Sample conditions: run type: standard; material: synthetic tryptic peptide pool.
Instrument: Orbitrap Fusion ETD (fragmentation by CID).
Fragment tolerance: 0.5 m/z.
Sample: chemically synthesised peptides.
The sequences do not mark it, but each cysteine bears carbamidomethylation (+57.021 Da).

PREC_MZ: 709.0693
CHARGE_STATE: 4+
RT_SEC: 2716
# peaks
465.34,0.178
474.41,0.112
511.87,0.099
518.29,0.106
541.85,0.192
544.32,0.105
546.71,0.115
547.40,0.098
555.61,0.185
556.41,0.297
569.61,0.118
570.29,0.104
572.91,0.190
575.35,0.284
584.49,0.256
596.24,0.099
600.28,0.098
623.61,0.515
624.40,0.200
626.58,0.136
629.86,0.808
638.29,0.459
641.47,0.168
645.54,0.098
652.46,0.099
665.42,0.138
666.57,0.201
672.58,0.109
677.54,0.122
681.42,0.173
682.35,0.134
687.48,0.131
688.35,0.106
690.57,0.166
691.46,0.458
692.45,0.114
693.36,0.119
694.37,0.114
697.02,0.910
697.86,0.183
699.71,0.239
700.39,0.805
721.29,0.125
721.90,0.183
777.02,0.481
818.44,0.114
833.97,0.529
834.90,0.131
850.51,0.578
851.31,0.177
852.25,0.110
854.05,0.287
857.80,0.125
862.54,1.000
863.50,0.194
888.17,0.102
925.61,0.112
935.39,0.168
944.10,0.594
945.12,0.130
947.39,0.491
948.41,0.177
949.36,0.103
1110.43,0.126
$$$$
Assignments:
697.02,y(12)++
777.02,y(13)++ +C
833.97,y(14)++ +N
862.54,y(15)++ +G
944.10,y(16)++ +Y
629.86,y(16)+++
570.29,b(5)
818.44,b(7) +FT
947.39,b(8) +E
474.41,b(8)++
1110.43,b(9) +Y
584.49,b(10)++ +G
641.47,b(11)++ +N
721.29,b(12)++ +C
948.41,b(8) isotope
Assignment: DFAHVFTEYGNCFTFNHGETLQAK
ID confidence: 90%
Other possibilities: nothing close
PTMs: only the fixed ones; Calculated monoisotopic mass: 2832.2602 Da; Error: -4.3 ppm; Backbone bonds with an ion: 7 of 23; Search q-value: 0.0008; Stretches of unproven order: D1-V5, F6-T7, F13-K24